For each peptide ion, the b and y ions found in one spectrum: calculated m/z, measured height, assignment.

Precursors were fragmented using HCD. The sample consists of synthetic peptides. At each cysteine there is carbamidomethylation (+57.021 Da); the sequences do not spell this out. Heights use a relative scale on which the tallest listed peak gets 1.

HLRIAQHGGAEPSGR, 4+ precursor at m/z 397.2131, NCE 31
416.23: 1.00 [y(4)]
485.77: 0.73 [b(9) 2+]
324.18: 0.70 [b(9) 3+]
319.17: 0.42 [y(3)]
305.18: 0.34 [b(8) 3+]
521.29: 0.31 [b(10) 2+]
208.62: 0.29 [y(4) 2+]
457.26: 0.22 [b(8) 2+]
286.17: 0.21 [b(7) 3+]
719.43: 0.15 [b(6)]
360.22: 0.12 [b(6) 2+]
428.75: 0.12 [b(7) 2+]
347.86: 0.11 [b(10) 3+]
232.14: 0.10 [y(2)]
175.12: 0.09 [y(1)]
585.81: 0.09 [b(11) 2+]
390.88: 0.07 [b(11) 3+]
545.27: 0.04 [y(5)]
251.15: 0.03 [b(2)]
591.37: 0.03 [b(5)]
616.30: 0.03 [y(6)]
407.25: 0.02 [b(3)]
673.33: 0.02 [y(7)]
730.35: 0.02 [y(8)]
204.13: 0.01 [b(3) 2+]
483.60: 0.01 [y(14) 3+]

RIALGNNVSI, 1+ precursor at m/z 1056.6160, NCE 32
925.52: 1.00 [b(9)]
739.42: 0.70 [b(7)]
625.38: 0.58 [b(6)]
838.49: 0.46 [b(8)]
511.34: 0.31 [b(5)]
341.23: 0.29 [b(3)]
454.31: 0.23 [b(4)]

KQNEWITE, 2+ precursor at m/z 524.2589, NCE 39
249.11: 1.00 [y(2)]
148.06: 0.88 [y(1)]
686.33: 0.14 [b(5)]
500.25: 0.12 [b(4)]
257.16: 0.06 [b(2)]
371.20: 0.05 [b(3)]
799.41: 0.05 [b(6)]
343.67: 0.03 [b(5) 2+]
450.73: 0.01 [b(7) 2+]

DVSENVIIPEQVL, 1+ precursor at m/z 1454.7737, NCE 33
644.29: 1.00 [b(6)]
585.32: 0.91 [y(5)]
757.37: 0.43 [b(7)]
545.22: 0.29 [b(5)]
698.41: 0.29 [y(6)]
359.23: 0.12 [y(3)]
870.46: 0.08 [b(8)]
132.10: 0.05 [y(1)]
302.13: 0.05 [b(3)]
431.18: 0.04 [b(4)]
215.10: 0.03 [b(2)]
231.17: 0.02 [y(2)]
488.27: 0.02 [y(4)]

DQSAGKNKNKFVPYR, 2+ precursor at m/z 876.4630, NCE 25
818.95: 1.00 [y(14) 2+]
435.24: 0.64 [y(3)]
754.92: 0.22 [y(13) 2+]
534.30: 0.18 [y(4)]
1165.65: 0.16 [y(9)]
681.37: 0.14 [y(5)]
923.51: 0.14 [y(7)]
711.40: 0.13 [y(12) 2+]
1317.69: 0.13 [b(12)]
675.89: 0.12 [y(11) 2+]
175.12: 0.11 [y(1)]
829.42: 0.11 [b(8)]
244.09: 0.09 [b(2)]
1051.60: 0.09 [y(8)]
647.37: 0.07 [y(10) 2+]
809.47: 0.05 [y(6)]
331.12: 0.04 [b(3)]
1350.76: 0.04 [y(11)]

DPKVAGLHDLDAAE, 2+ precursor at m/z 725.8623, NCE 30
668.35: 1.00 [y(13) 2+]
523.79: 0.58 [b(10) 2+]
616.82: 0.35 [b(12) 2+]
581.30: 0.31 [b(11) 2+]
652.34: 0.23 [b(13) 2+]
148.06: 0.22 [y(1)]
219.10: 0.22 [y(2)]
1011.47: 0.20 [y(10)]
1110.54: 0.17 [y(11)]
440.25: 0.16 [b(4)]
341.18: 0.14 [b(3)]
409.73: 0.14 [b(8) 2+]
467.24: 0.13 [b(9) 2+]
770.33: 0.11 [y(7)]
940.44: 0.10 [y(9)]
511.29: 0.09 [b(5)]
818.45: 0.09 [b(8)]
1046.56: 0.09 [b(10)]
213.09: 0.08 [b(2)]
619.82: 0.07 [y(12) 2+]
681.39: 0.06 [b(7)]
290.13: 0.05 [y(3)]
1161.59: 0.04 [b(11)]
1238.64: 0.04 [y(12)]
405.16: 0.03 [y(4)]
518.25: 0.03 [y(5)]
568.31: 0.02 [b(6)]
883.42: 0.02 [y(8)]
933.48: 0.02 [b(9)]
1232.63: 0.02 [b(12)]
1303.66: 0.02 [b(13)]
633.27: 0.01 [y(6)]